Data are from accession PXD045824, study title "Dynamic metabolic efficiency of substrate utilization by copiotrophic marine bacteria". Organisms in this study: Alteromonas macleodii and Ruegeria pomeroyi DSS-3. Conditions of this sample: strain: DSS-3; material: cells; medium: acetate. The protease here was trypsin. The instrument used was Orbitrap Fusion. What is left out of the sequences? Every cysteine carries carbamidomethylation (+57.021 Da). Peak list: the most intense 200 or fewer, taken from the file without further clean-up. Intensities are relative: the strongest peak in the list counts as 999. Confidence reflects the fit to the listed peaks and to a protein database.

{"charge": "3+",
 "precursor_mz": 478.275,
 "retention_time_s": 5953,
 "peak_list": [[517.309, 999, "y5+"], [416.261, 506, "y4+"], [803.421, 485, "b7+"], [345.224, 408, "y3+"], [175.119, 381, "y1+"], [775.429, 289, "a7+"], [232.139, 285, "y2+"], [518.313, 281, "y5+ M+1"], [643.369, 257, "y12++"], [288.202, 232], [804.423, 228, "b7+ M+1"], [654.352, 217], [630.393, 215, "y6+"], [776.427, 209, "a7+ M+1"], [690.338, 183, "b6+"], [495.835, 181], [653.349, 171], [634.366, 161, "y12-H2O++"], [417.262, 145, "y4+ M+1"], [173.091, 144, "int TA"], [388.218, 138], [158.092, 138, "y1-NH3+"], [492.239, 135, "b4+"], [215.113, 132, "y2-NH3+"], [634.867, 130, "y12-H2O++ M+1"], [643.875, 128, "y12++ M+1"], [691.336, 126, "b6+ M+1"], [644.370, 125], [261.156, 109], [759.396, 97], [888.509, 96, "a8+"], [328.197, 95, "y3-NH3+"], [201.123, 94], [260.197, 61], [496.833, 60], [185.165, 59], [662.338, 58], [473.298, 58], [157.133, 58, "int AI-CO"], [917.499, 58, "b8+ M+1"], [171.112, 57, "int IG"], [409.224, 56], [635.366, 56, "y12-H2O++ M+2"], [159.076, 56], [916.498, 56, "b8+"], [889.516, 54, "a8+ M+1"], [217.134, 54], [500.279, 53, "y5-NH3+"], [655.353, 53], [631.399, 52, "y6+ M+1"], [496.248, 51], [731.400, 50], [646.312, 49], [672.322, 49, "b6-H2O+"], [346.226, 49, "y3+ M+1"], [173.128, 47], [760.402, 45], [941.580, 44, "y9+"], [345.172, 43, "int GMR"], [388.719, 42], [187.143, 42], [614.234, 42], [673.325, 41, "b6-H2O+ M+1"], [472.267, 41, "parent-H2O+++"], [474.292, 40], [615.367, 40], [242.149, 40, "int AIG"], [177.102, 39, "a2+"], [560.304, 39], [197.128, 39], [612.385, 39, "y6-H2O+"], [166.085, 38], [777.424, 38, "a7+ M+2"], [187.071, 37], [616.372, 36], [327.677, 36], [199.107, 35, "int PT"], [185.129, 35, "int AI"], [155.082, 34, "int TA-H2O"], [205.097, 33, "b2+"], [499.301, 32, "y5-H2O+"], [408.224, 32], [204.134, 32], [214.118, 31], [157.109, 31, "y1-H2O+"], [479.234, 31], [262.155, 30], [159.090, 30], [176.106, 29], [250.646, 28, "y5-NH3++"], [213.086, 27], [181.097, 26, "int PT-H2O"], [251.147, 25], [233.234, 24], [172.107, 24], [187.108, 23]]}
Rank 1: FGMRPTLLTAIGR
Chance of being right: 99%
Modified residues: none
Monoisotopic mass: 1431.8020 Da
Cleavages seen: 10 of 12
From protein: Kinase, pfkB family (SPO2060, Q5LRR5)
Position in protein: 53-65
Taxon: Ruegeria pomeroyi
Precursor neutral mass: 1431.803 Da
Residues the ladder does not order: M3-R4, P5-T6